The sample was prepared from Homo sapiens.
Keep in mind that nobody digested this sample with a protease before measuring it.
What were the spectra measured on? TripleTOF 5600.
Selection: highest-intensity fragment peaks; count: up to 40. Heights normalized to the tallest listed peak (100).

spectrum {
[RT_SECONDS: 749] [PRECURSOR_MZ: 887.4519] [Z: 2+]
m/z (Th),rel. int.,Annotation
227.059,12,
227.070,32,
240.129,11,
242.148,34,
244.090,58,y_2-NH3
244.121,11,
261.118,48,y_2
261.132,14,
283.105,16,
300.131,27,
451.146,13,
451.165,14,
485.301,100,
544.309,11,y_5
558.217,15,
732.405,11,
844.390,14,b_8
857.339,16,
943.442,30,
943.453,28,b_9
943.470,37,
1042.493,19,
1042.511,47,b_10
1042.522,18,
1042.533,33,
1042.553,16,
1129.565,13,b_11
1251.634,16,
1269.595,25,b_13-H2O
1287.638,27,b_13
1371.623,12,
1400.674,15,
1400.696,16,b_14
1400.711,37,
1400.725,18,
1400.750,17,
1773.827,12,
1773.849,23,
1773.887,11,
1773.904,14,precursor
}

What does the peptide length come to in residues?
It contains 17 residues.

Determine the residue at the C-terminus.
N, that is, asparagine.

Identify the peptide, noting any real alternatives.
NSQEEKAGVVSTGLIQN (prob. 0.99)

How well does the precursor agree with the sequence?
The m/z should be 887.4525 in theory, so the error is -0.7 ppm.